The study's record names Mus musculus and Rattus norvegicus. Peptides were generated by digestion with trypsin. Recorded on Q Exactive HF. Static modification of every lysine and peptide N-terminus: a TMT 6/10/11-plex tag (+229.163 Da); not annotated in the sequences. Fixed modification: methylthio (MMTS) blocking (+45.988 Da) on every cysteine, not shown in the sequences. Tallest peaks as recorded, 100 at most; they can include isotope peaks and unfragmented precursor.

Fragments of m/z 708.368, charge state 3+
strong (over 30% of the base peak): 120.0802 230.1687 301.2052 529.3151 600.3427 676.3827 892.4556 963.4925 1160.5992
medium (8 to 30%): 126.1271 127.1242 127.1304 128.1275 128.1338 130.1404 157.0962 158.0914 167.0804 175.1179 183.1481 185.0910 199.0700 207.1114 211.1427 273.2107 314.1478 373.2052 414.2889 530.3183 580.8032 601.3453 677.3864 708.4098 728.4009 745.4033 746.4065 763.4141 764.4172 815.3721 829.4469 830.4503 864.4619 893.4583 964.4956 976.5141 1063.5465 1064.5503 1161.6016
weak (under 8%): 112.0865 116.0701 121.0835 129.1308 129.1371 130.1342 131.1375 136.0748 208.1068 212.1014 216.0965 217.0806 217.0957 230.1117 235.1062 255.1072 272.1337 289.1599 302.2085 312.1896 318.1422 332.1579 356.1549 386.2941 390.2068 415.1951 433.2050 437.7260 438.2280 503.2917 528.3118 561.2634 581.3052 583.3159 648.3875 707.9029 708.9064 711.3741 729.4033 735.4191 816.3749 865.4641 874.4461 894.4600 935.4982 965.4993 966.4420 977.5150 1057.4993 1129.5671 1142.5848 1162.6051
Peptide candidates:
- ALDFSEAPSFTQPLTNR, 0.99
Formula: C92[13C]4H148N23[15N]O30; Theoretical neutral mass: 2122.0898 Da; Backbone bonds with an ion: 16 of 16; Protein's organism: Rattus norvegicus; Measured neutral mass: 2122.082 Da
Fragment assignments:
  112.0865 imm R-NH3
  120.0802 imm F
  121.0835 imm F isotope
  126.1271 tag reporter
  127.1242 tag reporter
  127.1304 tag reporter
  128.1275 tag reporter
  128.1338 tag reporter
  129.1308 tag reporter
  129.1371 tag reporter
  130.1342 tag reporter
  130.1404 tag reporter
  131.1375 tag reporter
  157.0962 int(PS-CO)
  158.0914 y1-NH3
  167.0804 int(PS-H2O)
  175.1179 y1
  183.1481 int(PL-CO)
  185.0910 int(PS)
  199.0700 int(SE-H2O)
  207.1114 int(FS-CO)
  211.1427 int(PL)
  212.1014 int(TQ-H2O)
  216.0965 int(TN)
  217.0806 int(SE)
  217.0957 int(FS-H2O)
  230.1117 int(TQ)
  230.1687 whole tag
  235.1062 int(FS)
  272.1337 y2-NH3
  273.2107 a1
  289.1599 y2
  301.2052 b1
  302.2085 b1 isotope
  312.1896 int(PLT)
  314.1478 int(PSF-H2O)
  332.1579 int(PSF)
  386.2941 a2
  390.2068 y3
  414.2889 b2
  433.2050 int(PSFT)
  503.2917 y4
  529.3151 b3
  530.3183 b3 isotope
  561.2634 int(PSFTQ)
  580.8032 y10 2+
  581.3052 y10 2+ isotope
  583.3159 y5-NH3
  600.3427 y5
  601.3453 y5 isotope
  648.3875 a4
  676.3827 b4
  677.3864 b4 isotope
  711.3741 y6-NH3
  728.4009 y6
  729.4033 y6 isotope
  735.4191 a5
  745.4033 b5-H2O
  746.4065 b5-H2O isotope
  763.4141 b5
  764.4172 b5 isotope
  829.4469 y7
  830.4503 y7 isotope
  864.4619 a6
  865.4641 a6 isotope
  874.4461 b6-H2O
  892.4556 b6
  893.4583 b6 isotope
  894.4600 b6 2nd isotope
  935.4982 a7
  963.4925 b7
  964.4956 b7 isotope
  965.4993 b7 2nd isotope
  976.5141 y8
  977.5150 y8 isotope
  1063.5465 y9
  1064.5503 y9 isotope
  1129.5671 b9-H2O
  1142.5848 y10-H2O
  1160.5992 y10
  1161.6016 y10 isotope
  1162.6051 y10 2nd isotope